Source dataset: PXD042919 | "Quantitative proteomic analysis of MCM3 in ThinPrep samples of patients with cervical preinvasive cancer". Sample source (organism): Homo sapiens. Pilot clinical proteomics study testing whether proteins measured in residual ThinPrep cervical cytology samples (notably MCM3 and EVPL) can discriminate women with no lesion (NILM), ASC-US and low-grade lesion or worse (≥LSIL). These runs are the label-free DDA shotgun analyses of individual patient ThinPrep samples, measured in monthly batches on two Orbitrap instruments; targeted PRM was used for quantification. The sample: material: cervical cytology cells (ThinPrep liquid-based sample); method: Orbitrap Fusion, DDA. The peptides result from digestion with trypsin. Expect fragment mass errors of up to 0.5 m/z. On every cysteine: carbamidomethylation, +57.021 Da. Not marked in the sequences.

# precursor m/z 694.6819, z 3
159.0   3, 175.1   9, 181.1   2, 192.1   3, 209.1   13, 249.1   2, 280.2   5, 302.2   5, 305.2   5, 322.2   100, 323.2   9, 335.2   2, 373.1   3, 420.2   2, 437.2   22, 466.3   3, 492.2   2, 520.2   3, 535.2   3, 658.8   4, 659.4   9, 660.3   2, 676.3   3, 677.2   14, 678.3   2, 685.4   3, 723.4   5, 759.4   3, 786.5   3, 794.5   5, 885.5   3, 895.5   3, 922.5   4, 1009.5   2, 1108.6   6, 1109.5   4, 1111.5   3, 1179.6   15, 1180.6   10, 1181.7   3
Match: SAE[Methyl]LNKEVSTNTAM[Oxidation]IQTSK (80%); or SAELNKE[Methyl]VSTNTAM[Oxidation]IQTSK (5%)
Too few site-determining ions to place the modification firmly.
From protein: Keratin, type I cytoskeletal 13 (KRT13, P13646)
Protein positions: 300-318
Organism: Homo sapiens
Precursor neutral mass: 2081.024 Da
Peaks accounted for (first sequence): b2 159.0; b3 302.2; y3 335.2; y6 723.4; b7 786.5; y7 794.5; b8 885.5; y8 895.5; y9 1009.5; y11-H2O 1179.6; y11-H2O M+1 1180.6